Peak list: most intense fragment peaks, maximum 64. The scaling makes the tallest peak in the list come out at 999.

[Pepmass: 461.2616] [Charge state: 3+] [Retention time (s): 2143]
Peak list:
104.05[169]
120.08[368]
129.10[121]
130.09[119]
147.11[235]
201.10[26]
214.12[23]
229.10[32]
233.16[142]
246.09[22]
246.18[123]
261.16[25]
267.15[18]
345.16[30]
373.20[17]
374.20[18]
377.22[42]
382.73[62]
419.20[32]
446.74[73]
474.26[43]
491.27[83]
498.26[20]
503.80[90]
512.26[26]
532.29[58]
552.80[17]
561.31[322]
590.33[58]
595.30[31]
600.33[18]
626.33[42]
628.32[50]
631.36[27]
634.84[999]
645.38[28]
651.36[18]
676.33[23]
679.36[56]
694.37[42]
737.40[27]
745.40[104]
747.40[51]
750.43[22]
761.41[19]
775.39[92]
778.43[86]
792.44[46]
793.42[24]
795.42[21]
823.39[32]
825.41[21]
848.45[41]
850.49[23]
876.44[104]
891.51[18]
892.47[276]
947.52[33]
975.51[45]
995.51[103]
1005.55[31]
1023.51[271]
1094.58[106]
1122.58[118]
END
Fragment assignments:
* 104.05 = immonium M
* 120.08 = immonium F
* 129.10 = y1-H2O
* 130.09 = y1-NH3
* 147.11 = y1
* 214.12 = VN internal
* 233.16 = a2
* 246.09 = NM internal
* 246.18 = y2
* 261.16 = b2
* 345.16 = VNM internal
* 377.22 = y3
* 419.20 = FDR internal
* 491.27 = y4
* 503.80 = y8²⁺
* 532.29 = b4
* 552.80 = y9-NH3²⁺
* 561.31 = y9²⁺
* 590.33 = y5
* 626.33 = y10-NH3²⁺
* 634.84 = y10²⁺
* 645.38 = b5
* 737.40 = y6
* 792.44 = b6
* 850.49 = y7
* 891.51 = b7
* 1005.55 = b8
Plausible peptides:
1. IFDRLFVNMVK (confident, 99%)
Mods: none
Formula: C65H104N16O15S
Monoisotopic mass: 1380.7588 Da
Protein: Type II secretion system protein (Amuc_1584, B2ULL7)
Measured neutral mass: 1380.763 Da

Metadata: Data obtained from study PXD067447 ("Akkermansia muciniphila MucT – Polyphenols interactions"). Sample source (organism): Akkermansia muciniphila ATCC BAA-835. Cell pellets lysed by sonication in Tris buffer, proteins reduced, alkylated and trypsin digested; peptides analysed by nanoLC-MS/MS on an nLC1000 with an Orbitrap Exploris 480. Proteins were cut into peptides with trypsin. The spectra come from Orbitrap Exploris 480, and fragmentation was by HCD.